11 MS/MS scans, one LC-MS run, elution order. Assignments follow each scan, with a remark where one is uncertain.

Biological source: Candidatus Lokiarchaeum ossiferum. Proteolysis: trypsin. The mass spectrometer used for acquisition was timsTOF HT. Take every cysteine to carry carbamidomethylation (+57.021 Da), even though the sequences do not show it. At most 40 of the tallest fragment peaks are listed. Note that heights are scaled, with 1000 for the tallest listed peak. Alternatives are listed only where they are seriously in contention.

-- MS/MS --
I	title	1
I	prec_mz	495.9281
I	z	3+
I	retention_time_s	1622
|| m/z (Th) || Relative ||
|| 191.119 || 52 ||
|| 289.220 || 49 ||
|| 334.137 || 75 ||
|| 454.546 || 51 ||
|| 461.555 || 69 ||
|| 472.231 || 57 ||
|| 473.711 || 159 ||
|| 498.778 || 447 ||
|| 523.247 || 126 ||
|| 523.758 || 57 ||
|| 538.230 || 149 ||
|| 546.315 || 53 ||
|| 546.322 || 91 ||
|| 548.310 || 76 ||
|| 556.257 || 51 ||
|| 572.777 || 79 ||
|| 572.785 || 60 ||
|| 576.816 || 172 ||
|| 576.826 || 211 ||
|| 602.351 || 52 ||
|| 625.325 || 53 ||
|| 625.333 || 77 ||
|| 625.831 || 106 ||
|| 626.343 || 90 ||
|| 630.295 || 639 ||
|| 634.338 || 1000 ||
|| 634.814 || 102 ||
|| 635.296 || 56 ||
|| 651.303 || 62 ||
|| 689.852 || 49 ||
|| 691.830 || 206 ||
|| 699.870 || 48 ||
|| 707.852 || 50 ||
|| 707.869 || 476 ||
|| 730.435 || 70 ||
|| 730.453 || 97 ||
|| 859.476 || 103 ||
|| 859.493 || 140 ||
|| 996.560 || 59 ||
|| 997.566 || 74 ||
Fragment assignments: 289.220 [y_2 +K[+14.0157]K]; 546.322 [y_4 +QE]; 730.453 [y_6 +LA]; 859.493 [y_7 +E]; 996.560 [y_8 +H]; 498.778 [y_8²⁺]; 548.310 [y_9²⁺ +V]; 576.826 [y_10²⁺ +G]; 634.338 [y_11²⁺ +D]; 707.869 [y_12²⁺ +F]; 334.137 [b_3 +AFD]; 625.333 [y_11-H2O²⁺]; 625.831 [y_11-NH3²⁺]; 191.119 [a_2]; 997.566 [y_8 iso1]
Match: AFDGVHELAQEK[+14.0157]K
Conf.: 0.70
Not ruled out: AFDGVHELAQE[+14.0157]KK (0.10); AFDGVHELAQEKK[+14.0157] (0.05)
The peaks do not settle the modification site.
Precursor neutral mass: 1484.762 Da

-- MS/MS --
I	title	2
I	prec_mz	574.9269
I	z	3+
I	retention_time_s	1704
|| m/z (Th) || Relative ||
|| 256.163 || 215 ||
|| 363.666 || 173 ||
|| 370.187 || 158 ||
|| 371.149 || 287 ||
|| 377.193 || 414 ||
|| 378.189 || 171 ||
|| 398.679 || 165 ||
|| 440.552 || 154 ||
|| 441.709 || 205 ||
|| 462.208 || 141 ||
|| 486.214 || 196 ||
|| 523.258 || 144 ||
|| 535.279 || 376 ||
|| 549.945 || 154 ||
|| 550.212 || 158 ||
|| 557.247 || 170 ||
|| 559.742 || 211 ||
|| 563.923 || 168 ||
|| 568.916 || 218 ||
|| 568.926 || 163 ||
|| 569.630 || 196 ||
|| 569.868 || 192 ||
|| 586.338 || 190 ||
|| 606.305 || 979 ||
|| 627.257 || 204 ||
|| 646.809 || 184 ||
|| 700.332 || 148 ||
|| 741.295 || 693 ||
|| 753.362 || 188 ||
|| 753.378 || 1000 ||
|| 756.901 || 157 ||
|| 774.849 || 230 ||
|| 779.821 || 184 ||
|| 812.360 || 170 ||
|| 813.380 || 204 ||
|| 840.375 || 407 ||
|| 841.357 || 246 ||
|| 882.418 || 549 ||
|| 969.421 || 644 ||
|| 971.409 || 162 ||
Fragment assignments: 535.279 [y_5]; 606.305 [y_6 +A]; 753.378 [y_7 +F]; 377.193 [y_7²⁺]; 882.418 [y_8 +E]; 441.709 [y_8²⁺]; 462.208 [y_12³⁺]; 627.257 [b_5]; 741.295 [b_6 +N]; 371.149 [b_6²⁺]; 840.375 [b_7 +V]; 969.421 [b_8 +E]; 779.821 [b_14-NH3²⁺]; 568.926 [precursor-NH3³⁺]
Match: ISHCENVEFASDVSK with an M+1 precursor
Conf.: 0.85
Not ruled out: other (0.15)
PTMs: only the fixed ones | Bonds covered: 7 of 14 | Precursor neutral mass: 1721.759 Da (M+1 peak)

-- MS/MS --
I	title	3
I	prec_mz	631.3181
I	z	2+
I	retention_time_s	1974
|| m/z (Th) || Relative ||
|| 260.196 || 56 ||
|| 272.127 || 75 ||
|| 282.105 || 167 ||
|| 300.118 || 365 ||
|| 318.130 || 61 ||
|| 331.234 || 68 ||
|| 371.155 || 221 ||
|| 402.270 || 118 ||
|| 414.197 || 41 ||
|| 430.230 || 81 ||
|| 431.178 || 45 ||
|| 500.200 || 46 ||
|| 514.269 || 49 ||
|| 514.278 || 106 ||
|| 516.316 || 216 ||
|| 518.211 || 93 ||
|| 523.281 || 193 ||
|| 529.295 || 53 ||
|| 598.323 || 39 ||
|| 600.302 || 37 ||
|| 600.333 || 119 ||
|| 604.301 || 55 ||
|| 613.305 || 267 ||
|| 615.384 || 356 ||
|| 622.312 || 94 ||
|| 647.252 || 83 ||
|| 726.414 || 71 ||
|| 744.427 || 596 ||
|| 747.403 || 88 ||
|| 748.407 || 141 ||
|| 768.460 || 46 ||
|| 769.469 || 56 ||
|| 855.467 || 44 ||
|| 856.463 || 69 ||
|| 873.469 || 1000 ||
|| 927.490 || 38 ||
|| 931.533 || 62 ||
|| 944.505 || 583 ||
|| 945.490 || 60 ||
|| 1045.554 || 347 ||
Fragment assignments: 260.196 [y_2 +LK]; 744.427 [y_6]; 873.469 [y_7 +E]; 518.211 [b_5]; 726.414 [y_6-H2O]; 855.467 [y_7-H2O]; 371.155 [b_4-H2O]; 500.200 [b_5-H2O]; 622.312 [precursor-H2O²⁺]; 300.118 [int. TSE-H2O]; 318.130 [int. TSE]
Match: EATSEQLENLK
Conf.: 0.65
Not ruled out: other (0.35)
Precursor neutral mass: 1260.622 Da

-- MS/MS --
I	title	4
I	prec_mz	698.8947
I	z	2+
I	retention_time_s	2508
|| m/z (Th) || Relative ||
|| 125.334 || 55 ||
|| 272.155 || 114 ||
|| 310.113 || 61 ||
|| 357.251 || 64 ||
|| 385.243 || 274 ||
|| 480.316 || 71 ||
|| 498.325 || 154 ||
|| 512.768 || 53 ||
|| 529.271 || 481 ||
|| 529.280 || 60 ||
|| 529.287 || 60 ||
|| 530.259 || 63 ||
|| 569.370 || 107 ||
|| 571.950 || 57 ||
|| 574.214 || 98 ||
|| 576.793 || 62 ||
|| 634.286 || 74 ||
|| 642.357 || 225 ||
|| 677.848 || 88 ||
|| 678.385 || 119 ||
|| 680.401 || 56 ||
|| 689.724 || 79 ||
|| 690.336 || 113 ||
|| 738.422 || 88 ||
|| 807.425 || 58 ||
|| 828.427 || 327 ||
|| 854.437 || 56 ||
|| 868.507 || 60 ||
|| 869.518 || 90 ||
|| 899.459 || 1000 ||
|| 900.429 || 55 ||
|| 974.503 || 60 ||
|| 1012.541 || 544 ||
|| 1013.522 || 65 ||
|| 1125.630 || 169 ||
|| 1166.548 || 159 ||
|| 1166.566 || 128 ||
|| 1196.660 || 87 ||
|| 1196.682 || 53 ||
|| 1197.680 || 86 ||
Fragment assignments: 529.271 [y_4]; 642.357 [y_5 +I]; 828.427 [y_7 +EG]; 899.459 [y_8 +A]; 1012.541 [y_9 +I]; 1125.630 [y_10 +I]; 1196.660 [y_11 +A]; 272.155 [b_3 +TVA]; 385.243 [b_4 +I]; 498.325 [b_5 +I]; 569.370 [b_6 +A]; 868.507 [b_9 +EGI]; 480.316 [b_5-H2O]; 680.401 [b_7-H2O]; 357.251 [a_4]
Match: TVAIIAEGIPERQ
Conf.: 0.99
PTMs: none | Bonds covered: 7 of 12 | Precursor neutral mass: 1395.775 Da

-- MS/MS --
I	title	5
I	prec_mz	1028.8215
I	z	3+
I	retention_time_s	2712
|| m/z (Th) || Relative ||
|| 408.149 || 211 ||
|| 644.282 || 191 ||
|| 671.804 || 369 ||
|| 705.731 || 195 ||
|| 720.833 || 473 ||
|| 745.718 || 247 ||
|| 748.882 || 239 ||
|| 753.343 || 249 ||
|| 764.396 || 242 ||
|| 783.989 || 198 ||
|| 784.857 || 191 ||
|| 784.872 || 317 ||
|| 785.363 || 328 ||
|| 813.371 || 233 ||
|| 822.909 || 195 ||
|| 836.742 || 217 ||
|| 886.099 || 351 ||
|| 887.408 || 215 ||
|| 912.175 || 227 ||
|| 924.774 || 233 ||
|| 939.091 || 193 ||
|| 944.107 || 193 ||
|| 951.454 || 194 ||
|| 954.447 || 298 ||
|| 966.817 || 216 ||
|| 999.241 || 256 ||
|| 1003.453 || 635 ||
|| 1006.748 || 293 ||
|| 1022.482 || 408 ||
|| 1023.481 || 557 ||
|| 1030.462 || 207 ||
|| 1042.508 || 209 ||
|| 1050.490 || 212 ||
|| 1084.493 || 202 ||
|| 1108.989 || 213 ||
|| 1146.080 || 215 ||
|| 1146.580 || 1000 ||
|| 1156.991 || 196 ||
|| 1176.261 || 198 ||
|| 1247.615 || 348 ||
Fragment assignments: none made
Match: not identified
Precursor neutral mass: 3083.443 Da

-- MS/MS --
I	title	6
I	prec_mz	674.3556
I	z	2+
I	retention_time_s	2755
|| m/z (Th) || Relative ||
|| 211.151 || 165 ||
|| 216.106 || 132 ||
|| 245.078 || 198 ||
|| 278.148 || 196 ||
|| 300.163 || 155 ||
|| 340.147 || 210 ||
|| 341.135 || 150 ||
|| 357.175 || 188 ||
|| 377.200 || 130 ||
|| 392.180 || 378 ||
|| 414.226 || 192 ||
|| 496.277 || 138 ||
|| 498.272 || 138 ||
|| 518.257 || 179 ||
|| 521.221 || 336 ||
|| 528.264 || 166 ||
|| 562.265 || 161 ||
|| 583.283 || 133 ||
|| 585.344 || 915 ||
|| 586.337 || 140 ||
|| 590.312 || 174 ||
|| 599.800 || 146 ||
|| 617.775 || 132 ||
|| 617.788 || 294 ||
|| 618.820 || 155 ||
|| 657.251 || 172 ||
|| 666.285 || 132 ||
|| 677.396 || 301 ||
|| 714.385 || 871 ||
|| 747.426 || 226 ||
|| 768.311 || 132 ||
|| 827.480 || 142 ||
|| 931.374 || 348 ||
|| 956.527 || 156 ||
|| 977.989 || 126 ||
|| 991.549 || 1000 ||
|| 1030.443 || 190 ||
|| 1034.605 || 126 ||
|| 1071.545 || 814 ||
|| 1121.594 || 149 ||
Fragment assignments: 377.200 [y_3 +TEK]; 747.426 [y_7]; 991.549 [y_9 +PF]; 496.277 [y_9²⁺]; 357.175 [b_3 +INE]; 340.147 [b_3-NH3]; 583.283 [b_5-H2O]
Match: INEPFASIVTEK
Conf.: 0.35
Not ruled out: other (0.65)
Precursor neutral mass: 1346.697 Da

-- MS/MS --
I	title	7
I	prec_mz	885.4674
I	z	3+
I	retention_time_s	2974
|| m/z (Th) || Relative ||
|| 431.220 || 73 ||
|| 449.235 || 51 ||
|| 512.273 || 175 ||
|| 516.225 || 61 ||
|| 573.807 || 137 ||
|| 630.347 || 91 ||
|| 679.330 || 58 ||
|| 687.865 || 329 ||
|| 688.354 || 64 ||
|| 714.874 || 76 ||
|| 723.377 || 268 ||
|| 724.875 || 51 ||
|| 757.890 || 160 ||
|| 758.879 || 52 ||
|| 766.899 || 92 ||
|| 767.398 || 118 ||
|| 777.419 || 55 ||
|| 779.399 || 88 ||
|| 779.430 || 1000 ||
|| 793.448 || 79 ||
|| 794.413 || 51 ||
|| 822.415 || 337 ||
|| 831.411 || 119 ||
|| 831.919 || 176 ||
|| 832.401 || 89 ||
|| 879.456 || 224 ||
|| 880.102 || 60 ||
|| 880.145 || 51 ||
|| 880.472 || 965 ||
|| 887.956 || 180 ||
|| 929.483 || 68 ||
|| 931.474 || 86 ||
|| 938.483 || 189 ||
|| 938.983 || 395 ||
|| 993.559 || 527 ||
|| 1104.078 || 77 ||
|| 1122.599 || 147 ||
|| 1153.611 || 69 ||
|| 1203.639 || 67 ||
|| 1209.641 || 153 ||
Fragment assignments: 512.273 [y_4]; 779.430 [y_7 +PAV]; 880.472 [y_8 +T]; 993.559 [y_9 +L]; 1122.599 [y_10 +E]; 1209.641 [y_11 +S]; 1203.639 [y_22²⁺]; 449.235 [b_4]; 679.330 [b_6 +TE]; 573.807 [b_10²⁺]; 630.347 [b_11²⁺ +I]; 687.865 [b_12²⁺ +D]; 723.377 [b_13²⁺ +A]; 766.899 [b_14²⁺ +S]; 831.411 [b_15²⁺ +E]; 887.956 [b_16²⁺ +L]; 938.483 [b_17²⁺ +T]; 714.874 [b_13-NH3²⁺]; 757.890 [b_14-H2O²⁺]; 822.415 [b_15-H2O²⁺]; 929.483 [b_17-H2O²⁺]; 879.456 [precursor-H2O³⁺]; 767.398 [b_14²⁺ iso1]; 831.919 [b_15²⁺ iso1]; 938.983 [b_17²⁺ iso1]
Match: TFTVTEK[+14.0157]PEVIDASELTPAVTTYK
Conf.: 0.50
Not ruled out: TFTVTEKPE[+14.0157]VIDASELTPAVTTYK (0.30); other (0.20)
The peaks do not settle the modification site.
Precursor neutral mass: 2653.380 Da

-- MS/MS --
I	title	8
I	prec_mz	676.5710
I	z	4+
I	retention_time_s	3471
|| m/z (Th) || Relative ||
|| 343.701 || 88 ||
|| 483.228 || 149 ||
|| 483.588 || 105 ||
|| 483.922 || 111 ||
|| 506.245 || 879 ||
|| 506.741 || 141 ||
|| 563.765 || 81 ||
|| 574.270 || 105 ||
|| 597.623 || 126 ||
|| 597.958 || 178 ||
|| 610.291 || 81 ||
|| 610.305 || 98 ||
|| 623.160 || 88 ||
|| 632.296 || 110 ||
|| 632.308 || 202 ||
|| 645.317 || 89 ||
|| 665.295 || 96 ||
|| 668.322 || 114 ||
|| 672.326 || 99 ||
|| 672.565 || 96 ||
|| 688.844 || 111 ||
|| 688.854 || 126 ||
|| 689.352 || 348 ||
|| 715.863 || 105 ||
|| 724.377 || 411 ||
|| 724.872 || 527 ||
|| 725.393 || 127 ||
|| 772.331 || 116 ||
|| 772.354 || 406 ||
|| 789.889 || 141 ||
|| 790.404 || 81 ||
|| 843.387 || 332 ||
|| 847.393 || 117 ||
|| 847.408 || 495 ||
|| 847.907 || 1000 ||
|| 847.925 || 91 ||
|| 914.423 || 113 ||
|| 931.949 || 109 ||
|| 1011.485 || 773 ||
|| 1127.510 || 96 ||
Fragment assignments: none made
Match: no peptide assigned
Precursor neutral mass: 2702.255 Da

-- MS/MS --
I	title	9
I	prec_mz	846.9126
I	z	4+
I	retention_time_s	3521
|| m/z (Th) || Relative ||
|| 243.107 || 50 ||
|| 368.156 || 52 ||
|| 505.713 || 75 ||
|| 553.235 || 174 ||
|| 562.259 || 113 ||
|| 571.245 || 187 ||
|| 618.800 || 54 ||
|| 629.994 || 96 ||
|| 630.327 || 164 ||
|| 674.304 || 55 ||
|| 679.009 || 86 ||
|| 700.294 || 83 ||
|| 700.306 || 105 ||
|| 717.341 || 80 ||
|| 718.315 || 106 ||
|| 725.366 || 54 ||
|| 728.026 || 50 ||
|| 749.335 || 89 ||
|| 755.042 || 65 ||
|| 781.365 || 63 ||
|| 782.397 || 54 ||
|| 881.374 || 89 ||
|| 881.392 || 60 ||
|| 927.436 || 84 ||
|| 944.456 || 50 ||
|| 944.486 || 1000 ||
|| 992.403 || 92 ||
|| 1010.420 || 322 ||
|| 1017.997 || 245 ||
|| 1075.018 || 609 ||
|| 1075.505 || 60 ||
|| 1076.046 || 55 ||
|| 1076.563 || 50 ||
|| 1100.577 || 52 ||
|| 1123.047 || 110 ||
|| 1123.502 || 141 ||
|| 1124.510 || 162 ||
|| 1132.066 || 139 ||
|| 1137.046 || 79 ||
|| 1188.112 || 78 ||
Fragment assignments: 725.366 [y_12²⁺]; 782.397 [y_13²⁺ +N]; 944.486 [y_16²⁺ +PNL]; 629.994 [y_16³⁺]; 1017.997 [y_17²⁺ +M[+15.9949]]; 679.009 [y_17³⁺]; 1075.018 [y_18²⁺ +N]; 1188.112 [y_20²⁺ +IL]; 571.245 [b_5]; 718.315 [b_6 +F]; 881.374 [b_7 +Y]; 1010.420 [b_8 +E]; 1123.502 [b_9 +I]; 1123.047 [y_19-NH3²⁺]; 368.156 [b_3-H2O]; 553.235 [b_5-H2O]; 700.306 [b_6-H2O]; 992.403 [b_8-H2O]; 243.107 [int. QN]; 630.327 [y_16³⁺ iso1]; 1124.510 [b_9 iso1]
Match: EQQNAFYEILNM[+15.9949]PNLNEEQRN[+0.9840]GFIQSLK
Conf.: 0.70
Not ruled out: EQQNAFYEILNM[+15.9949]PNLNEEQ[+0.9840]RNGFIQSLK (0.05); EQQNAFYEILNM[+15.9949]PNLNEEQRNGFIQ[+0.9840]SLK (0.05); other (0.20)
The peaks do not settle the modification site.
Precursor neutral mass: 3383.621 Da

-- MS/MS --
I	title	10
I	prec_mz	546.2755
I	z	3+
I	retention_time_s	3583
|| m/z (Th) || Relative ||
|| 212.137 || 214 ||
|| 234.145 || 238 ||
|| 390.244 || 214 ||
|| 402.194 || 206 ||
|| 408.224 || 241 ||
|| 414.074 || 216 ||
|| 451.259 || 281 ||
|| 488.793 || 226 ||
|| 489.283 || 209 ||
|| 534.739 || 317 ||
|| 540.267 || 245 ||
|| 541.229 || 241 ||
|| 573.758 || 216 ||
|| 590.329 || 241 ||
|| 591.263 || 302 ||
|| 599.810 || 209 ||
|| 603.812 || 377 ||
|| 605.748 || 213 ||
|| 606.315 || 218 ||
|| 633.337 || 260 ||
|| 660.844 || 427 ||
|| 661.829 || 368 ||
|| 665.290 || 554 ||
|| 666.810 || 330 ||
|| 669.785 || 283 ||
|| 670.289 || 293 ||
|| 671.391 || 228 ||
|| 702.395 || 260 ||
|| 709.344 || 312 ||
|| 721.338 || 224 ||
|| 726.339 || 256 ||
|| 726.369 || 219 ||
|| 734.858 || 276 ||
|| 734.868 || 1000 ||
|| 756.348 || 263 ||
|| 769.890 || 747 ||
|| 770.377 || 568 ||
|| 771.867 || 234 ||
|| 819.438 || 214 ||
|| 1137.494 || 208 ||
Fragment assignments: 234.145 [y_2 +SK]; 606.315 [y_6]; 540.267 [y_11²⁺]
Match: N[+0.9840]ANVGVAMGITGTDVSK with an M+2 precursor
Conf.: 0.20
Not ruled out: NAN[+0.9840]VGVAMGITGTDVSK with an M+2 precursor (0.15); other (0.65)
Precursor neutral mass: 1635.805 Da (M+2 peak)

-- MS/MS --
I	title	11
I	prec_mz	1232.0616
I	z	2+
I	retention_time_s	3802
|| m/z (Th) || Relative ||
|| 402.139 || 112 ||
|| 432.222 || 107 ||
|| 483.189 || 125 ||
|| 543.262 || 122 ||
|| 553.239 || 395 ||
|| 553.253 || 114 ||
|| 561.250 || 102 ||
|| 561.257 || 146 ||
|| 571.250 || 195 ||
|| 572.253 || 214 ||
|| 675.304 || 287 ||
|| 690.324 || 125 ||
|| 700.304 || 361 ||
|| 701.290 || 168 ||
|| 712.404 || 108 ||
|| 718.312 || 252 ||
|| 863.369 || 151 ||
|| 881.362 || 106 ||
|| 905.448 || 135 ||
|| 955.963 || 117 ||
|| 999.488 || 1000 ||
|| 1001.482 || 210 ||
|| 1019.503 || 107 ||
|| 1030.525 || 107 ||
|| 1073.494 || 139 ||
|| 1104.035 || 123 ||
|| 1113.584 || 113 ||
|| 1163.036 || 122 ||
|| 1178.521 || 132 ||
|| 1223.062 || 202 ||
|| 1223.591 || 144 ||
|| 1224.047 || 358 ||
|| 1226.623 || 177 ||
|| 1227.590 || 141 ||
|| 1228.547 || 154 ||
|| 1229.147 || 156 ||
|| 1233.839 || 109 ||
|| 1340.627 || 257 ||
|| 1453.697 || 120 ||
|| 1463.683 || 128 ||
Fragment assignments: 432.222 [y_3 +EQR]; 561.257 [y_4 +E]; 675.304 [y_5 +N]; 999.488 [y_8 +PNL]; 1340.627 [y_11 +LN[-17.0265]M]; 1453.697 [y_12 +I]; 571.250 [b_5]; 718.312 [b_6 +F]; 881.362 [b_7 +Y]; 543.262 [y_4-H2O]; 483.189 [b_4-NH3]; 553.239 [b_5-H2O]; 700.304 [b_6-H2O]; 701.290 [b_6-NH3]; 863.369 [b_7-H2O]; 690.324 [a_6]; 1223.062 [precursor-H2O²⁺]
Match: EQQNAFYEILN[-17.0265]MPNLNEEQR
Conf.: 0.35
Not ruled out: other (0.65)
Precursor neutral mass: 2462.109 Da